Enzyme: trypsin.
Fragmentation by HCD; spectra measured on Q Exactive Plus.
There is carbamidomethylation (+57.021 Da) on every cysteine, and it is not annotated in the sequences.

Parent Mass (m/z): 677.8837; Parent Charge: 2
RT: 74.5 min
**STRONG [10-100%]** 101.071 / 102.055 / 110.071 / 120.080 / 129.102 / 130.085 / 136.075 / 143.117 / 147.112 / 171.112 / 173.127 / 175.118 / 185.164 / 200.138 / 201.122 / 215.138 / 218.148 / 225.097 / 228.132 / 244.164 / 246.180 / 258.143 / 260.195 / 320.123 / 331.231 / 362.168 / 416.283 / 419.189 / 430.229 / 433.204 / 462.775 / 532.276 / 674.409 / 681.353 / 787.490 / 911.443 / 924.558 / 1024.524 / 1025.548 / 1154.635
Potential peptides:
- TVETHLTELIAK (99%)
PTMs: none
Elemental formula: C60H103N15O20
Calculated monoisotopic mass: 1353.7504 Da
Precursor mass error: +1.8 ppm
Backbone bonds with an ion: 8 of 11
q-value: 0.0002
Residues whose order the peaks leave open: T1-V2, E3-T4, T7-E8
Annotated peaks: immonium E = 102.055, immonium H = 110.071, y1-H2O = 129.102, y1-NH3 = 130.085, y1 = 147.112, a2 = 173.127, y2-H2O = 200.138, b2 = 201.122, internal LT = 215.138, y2 = 218.148, y3 = 331.231, y8^2+ = 462.775, y6 = 674.409, b6 = 681.353, y7 = 787.490, b8 = 911.443, b9 = 1024.524, y10 = 1154.635